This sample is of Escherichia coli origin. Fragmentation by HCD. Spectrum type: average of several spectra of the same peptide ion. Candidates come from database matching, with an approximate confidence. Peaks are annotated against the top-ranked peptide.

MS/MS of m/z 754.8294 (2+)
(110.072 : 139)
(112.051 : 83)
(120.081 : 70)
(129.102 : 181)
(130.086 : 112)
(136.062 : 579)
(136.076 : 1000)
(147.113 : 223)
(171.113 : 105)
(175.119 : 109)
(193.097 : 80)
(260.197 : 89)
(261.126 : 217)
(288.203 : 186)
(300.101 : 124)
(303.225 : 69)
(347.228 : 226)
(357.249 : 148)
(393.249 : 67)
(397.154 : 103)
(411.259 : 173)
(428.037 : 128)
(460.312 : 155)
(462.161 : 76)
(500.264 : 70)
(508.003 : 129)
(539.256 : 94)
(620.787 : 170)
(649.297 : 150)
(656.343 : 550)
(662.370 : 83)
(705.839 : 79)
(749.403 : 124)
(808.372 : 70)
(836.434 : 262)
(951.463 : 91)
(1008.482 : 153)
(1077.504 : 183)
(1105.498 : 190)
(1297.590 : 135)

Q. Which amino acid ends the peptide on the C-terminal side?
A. K (lysine).

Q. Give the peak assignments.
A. y1 = 147.113, y2 = 260.197, y3 = 347.228, y4 = 460.312, y6 = 662.370, y7 = 749.403, y8 = 836.434, y9 = 951.463, y10 = 1008.482, b2 = 171.113, y1-H2O = 129.102, y1-NH3 = 130.086, y11-H3PO4 = 1077.504, y11-H3PO4^2+ = 539.256, y12-H3PO4^2+ = 620.787, y13-H3PO4 = 1297.590, y13-H3PO4^2+ = 649.297, parent-H3PO4^2+ = 705.839, imm Y = 136.076

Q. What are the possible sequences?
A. IGYS[Phospho]GDSSSDISLK
Chance of being right: 99%

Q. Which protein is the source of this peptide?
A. Protein YdgA (ydgA, P77804), residues 147 to 160.